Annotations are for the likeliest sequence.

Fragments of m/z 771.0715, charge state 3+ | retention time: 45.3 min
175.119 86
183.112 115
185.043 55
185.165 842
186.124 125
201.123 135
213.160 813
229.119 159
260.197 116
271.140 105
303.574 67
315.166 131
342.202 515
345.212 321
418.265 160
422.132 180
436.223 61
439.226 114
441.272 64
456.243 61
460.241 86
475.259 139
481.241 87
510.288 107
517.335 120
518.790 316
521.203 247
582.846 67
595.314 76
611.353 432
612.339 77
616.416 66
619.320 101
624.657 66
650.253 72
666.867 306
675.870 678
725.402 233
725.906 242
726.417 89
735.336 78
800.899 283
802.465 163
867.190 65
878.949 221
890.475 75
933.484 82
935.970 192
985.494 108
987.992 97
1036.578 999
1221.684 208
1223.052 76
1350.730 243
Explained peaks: 260.197 is y2 +IK, 418.265 is y4 +SA, 517.335 is y5 +V, 802.465 is y8 +GEV, 1036.578 is y10 +PH, 518.790 is y10^2+, 582.846 is y11^2+ +K, 1221.684 is y12 +G, 611.353 is y12^2+, 1350.730 is y13 +E, 675.870 is y13^2+, 725.402 is y14^2+ +V, 800.899 is y15^2+ +C(triox), 878.949 is y17^2+ +GV, 935.970 is y18^2+ +N, 985.494 is y19^2+ +V, 213.160 is b2 +IV, 342.202 is b3 +E, 441.272 is b4 +V, 612.339 is b6 +NG, 201.123 is y4-NH3^2+, 510.288 is y10-NH3^2+, 666.867 is y13-H2O^2+, 595.314 is b6-NH3, 185.165 is a2, 186.124 is int GK, 229.119 is int VE, 271.140 is int VNG, 315.166 is int EGK, 422.132 is int NGVC(triox), 619.320 is int PHGEVV, 725.906 is y14^2+ M+1
Possible sequences: {"IVEVNGVC(triox)VEGKPHGEVVSAIK": 0.90}
PTMs: trioxidation on C8 | Chemical formula: C99H167N27O34S | Theoretical neutral mass: 2310.1889 Da | Precursor error: +1.6 ppm | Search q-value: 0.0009 | Order not shown by the fragments: I1-V2, P13-H14, G15-V17, S19-A20, I21-K22

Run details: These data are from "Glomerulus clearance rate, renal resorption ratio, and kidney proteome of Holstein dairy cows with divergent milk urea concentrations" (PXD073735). Organism(s): Bos taurus. Sample details: strain: German Holstein; material: kidney cortex and medulla; medium: total mixed ration, 15% crude protein. enzyme=trypsin. MS/MS acquired on Q Exactive HF.